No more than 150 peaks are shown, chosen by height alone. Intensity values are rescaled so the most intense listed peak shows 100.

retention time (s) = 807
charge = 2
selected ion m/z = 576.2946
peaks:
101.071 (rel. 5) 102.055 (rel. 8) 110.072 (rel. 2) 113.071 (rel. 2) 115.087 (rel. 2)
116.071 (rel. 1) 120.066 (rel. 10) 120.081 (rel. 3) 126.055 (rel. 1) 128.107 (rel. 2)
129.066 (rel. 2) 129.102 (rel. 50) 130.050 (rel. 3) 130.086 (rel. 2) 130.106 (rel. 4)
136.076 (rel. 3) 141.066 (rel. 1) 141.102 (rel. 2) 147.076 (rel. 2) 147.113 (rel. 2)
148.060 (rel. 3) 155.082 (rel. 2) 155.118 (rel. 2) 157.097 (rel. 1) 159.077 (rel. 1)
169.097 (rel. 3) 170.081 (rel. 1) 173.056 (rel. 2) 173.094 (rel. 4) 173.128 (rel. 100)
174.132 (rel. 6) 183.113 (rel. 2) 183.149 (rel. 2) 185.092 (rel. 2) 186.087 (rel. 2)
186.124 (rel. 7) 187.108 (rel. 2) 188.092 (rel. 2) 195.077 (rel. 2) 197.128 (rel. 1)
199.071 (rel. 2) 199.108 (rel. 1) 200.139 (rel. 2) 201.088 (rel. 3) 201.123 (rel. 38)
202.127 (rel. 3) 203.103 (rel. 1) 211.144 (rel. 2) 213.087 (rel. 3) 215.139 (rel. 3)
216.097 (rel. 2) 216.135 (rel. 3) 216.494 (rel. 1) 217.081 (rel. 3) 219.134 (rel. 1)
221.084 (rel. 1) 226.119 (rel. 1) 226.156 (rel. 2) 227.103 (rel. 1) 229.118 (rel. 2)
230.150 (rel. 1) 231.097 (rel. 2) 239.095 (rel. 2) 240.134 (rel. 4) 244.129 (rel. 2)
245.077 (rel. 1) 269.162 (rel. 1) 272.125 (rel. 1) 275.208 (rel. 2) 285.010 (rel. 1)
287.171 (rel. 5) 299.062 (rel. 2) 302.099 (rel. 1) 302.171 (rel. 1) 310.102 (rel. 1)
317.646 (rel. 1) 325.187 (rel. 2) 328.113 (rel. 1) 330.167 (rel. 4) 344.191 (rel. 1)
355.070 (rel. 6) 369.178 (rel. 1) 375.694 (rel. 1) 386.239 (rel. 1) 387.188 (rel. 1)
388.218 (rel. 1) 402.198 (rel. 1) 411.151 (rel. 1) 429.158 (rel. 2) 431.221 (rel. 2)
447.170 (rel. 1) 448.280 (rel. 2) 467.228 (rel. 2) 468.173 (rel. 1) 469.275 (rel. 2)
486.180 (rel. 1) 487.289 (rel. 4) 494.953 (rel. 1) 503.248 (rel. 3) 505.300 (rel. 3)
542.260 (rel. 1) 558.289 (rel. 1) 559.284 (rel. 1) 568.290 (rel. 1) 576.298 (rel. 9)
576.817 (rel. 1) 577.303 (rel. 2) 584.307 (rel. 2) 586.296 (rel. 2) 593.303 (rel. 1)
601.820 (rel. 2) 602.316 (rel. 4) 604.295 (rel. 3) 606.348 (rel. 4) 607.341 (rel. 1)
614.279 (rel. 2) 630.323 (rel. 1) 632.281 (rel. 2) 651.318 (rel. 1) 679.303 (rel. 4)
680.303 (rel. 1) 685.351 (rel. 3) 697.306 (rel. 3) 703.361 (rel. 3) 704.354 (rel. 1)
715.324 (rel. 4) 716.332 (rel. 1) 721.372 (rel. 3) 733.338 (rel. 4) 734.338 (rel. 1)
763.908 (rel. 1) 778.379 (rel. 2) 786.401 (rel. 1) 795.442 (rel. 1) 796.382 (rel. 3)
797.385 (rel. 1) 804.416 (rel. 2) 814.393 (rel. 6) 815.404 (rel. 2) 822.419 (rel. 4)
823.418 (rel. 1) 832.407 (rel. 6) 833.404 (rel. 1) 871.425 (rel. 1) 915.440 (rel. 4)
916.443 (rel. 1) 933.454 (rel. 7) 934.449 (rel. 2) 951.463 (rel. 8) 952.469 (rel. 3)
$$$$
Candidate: TVETDTGKTVT
Probability correct: 99%
Competing matches: none
PTMs: none; Chemical formula: C47H82N12O21; Calculated mass: 1150.5717 Da; Precursor error: +2.5 ppm; Matched intensity: 54%; Neutral mass: 1150.575 Da
Annotation:
- y1, 120.066
- y2, 219.134
- y4, 448.280
- y5, 505.300
- y6, 606.348
- y7, 721.372
- y8, 822.419
- y9, 951.463
- b2, 201.123
- b3, 330.167
- b4, 431.221
- b8, 832.407
- b9, 933.454
- b9²⁺, 467.228
- y1-H2O, 102.055
- y5-H2O, 487.289
- y7-H2O, 703.361
- y7-NH3, 704.354
- y8-H2O, 804.416
- b2-H2O, 183.113
- b8-H2O, 814.393
- b9-H2O, 915.440
- a2, 173.128
- a3, 302.171
- p²⁺, 576.298
- internal-TG-H2O, 141.066
- internal-TG, 159.077
- internal-GK, 186.124
- internal-TD-H2O, 199.071
- internal-ET-CO, 203.103
- internal-ET-H2O, 213.087
- internal-TD, 217.081
- internal-VE, 229.118
- internal-KT, 230.150
- internal-ET, 231.097
- internal-TGK-H2O, 269.162
- internal-TGK, 287.171
- internal-GKTV, 386.239
- internal-TGKT, 388.218
- internal-DTGK, 402.198
- internal-ETDT, 447.170
- a2 13C, 174.132
- b2 13C, 202.127
- b8-H2O 13C, 815.404
- y8 13C, 823.418
- b8 13C, 833.404
- b9-H2O 13C, 916.443
- b9 13C, 934.449
- y9 13C, 952.469

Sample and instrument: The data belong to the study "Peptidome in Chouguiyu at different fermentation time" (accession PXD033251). The material is from Siniperca chuatsi. The sample: material: fermented fish (Chouguiyu); treatment: spontaneous fermentation; time: 8 days fermentation; extract: peptide extract (0.01 M HCl, ethanol deproteinised). Enzyme: none (no digestion step). Measured on Q Exactive HF (HCD).